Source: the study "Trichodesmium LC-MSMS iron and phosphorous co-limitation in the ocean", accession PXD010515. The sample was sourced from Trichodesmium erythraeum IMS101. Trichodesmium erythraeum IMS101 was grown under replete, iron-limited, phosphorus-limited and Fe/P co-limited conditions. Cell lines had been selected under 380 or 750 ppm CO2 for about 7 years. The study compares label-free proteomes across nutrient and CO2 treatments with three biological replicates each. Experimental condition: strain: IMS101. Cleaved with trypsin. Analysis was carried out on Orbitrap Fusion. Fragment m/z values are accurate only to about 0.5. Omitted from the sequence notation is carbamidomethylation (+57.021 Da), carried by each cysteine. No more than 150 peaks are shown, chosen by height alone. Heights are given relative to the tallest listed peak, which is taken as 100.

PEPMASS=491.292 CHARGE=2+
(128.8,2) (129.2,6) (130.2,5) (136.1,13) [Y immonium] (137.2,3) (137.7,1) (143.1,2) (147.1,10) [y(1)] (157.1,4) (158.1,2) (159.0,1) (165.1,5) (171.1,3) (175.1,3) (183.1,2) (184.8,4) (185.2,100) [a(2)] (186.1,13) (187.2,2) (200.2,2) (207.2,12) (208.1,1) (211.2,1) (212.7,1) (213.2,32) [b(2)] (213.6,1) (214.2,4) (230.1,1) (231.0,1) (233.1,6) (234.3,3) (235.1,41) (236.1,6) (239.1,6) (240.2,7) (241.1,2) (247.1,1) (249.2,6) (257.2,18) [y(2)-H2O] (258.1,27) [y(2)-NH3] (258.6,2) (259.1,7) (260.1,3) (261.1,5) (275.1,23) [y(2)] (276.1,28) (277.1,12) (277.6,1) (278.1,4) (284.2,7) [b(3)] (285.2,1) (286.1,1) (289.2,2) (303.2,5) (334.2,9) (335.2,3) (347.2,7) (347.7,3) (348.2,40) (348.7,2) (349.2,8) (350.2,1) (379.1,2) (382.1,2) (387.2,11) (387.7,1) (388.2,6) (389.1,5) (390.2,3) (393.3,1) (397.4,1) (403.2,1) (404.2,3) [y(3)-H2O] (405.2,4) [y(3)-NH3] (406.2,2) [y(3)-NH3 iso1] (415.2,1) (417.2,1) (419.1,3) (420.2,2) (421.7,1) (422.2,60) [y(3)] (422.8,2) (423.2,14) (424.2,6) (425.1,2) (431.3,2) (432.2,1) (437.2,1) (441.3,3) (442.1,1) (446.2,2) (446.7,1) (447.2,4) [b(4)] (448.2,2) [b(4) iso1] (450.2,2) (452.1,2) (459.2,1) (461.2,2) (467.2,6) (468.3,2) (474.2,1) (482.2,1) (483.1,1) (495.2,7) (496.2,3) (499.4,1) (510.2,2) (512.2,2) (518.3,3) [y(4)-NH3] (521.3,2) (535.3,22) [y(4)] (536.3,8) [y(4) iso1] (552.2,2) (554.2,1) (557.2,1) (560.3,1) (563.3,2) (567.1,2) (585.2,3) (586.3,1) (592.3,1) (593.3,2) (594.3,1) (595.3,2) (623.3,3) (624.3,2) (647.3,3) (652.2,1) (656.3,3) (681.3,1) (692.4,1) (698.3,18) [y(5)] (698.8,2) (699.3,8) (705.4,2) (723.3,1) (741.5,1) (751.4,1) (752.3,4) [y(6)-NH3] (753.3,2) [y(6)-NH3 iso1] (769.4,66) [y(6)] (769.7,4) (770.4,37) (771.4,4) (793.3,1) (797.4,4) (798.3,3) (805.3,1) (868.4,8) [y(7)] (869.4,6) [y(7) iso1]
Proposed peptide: LVAYIFQK
Reliability: 99%
Modified residues: none; Elemental formula: C49H76N10O11; Theoretical neutral mass: 980.5695 Da; Bonds covered: 7 of 7; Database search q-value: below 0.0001; Protein match: Aspartate--tRNA(Asp/Asn) ligase (aspS, Q112K0); Measured neutral mass: 980.569 Da